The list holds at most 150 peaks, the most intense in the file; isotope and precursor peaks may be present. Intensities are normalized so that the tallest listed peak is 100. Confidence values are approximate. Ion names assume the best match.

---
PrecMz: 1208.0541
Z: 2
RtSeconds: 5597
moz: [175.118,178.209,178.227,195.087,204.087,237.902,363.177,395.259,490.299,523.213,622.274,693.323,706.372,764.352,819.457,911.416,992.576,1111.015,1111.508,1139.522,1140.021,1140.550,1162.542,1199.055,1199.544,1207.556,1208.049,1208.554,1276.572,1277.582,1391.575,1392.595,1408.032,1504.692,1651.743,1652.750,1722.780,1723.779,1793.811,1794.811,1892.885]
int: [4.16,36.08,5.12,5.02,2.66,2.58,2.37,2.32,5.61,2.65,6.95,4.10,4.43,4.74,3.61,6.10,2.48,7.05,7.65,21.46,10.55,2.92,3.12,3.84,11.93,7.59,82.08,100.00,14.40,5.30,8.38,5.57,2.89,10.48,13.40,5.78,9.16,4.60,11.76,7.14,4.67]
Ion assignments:
175.12	y1 +R
490.30	y4 +TLT
706.37	y6 +SE
819.46	y7 +L
1276.57	y10 +C(cam)C(cam)H
1391.58	y11 +D
1504.69	y12 +L
1651.74	y13 +F
1722.78	y14 +A
1793.81	y15 +A
1892.89	y16 +V
1111.02	y19(2+) +PAC(cam)
195.09	b2 +HG
363.18	b4 +PA
523.21	b5 +C(cam)
622.27	b6 +V
693.32	b7 +A
764.35	b8 +A
911.42	b9 +F
1139.52	b11 +LD
1199.06	prec-18(2+)
1199.54	prec-17(2+)
1208.05	prec(2+)
1111.51	y19(2+)+i
1208.55	prec(2+)+i
1277.58	y10+i
1652.75	y13+i
1723.78	y14+i
1794.81	y15+i
Best candidate: HGPAC(cam)VAAFLDC(cam)C(cam)HLSETLTR 99%
Modifications: carbamidomethylation on C5, carbamidomethylation on C12 and carbamidomethylation on C13 | Chemical formula: C101H159N31O32S3 | Protein: Complement C3 (LOC714514, A0A5F7ZKP5) | Species: Macaca mulatta | Observed mass: 2414.094 Da | Order not fixed by the main ion series: H1-G2, P3-A4, C12-H14, S16-E17, T18-T20

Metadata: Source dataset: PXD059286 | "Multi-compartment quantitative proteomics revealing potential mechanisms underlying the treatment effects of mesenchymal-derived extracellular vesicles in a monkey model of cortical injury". The analysed material came from Macaca mulatta. Experimental condition: material: depleted plasma; health: cortical injury of primary motor cortex; time: 14 days after injury (before second infusion). The proteins were cleaved with trypsin. Data were collected with HCD fragmentation on Orbitrap Fusion Lumos.